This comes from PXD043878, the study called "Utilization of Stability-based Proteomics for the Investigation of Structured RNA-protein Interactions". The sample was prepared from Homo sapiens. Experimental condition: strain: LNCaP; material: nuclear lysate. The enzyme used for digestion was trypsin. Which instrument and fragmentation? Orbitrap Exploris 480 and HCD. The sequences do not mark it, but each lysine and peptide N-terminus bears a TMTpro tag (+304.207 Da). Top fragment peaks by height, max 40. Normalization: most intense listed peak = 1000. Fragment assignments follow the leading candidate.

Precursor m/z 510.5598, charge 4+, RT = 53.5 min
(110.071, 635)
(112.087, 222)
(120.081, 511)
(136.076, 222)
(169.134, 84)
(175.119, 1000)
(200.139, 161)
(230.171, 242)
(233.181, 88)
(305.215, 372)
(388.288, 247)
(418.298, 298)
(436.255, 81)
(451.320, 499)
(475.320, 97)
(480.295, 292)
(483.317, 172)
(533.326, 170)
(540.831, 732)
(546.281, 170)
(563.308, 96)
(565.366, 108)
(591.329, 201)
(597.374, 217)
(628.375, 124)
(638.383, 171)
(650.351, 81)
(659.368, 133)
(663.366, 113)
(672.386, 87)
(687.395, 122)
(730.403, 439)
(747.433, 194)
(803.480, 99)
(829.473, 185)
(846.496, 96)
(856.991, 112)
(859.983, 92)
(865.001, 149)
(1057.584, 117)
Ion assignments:
ion	m/z
y(1)	175.119
b(4)++	540.831
y(6)-NH3	730.403
whole tag	305.215
b(1)	418.298
y(8)++	480.295
R-NH3 immonium	112.087
b(5)++	597.374
y(6)	747.433
y(7)-NH3	829.473
b(3)++	483.317
y(4)-NH3	546.281
b(2)	533.326
y(5)-NH3	659.368
y(9)-NH3	1057.584
internal DKD	663.366
y(4)	563.308
y(7)	846.496
Rank 1: LDKDIVALMTRR, 99%
Chemical formula: C77[13C]14H161N21[15N]4O24S
Intensity explained: 54%
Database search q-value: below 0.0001
Source protein: DNA topoisomerase 2-beta (TOP2B, Q02880)
Location: 252-263
Taxon: Homo sapiens
Neutral mass: 2038.210 Da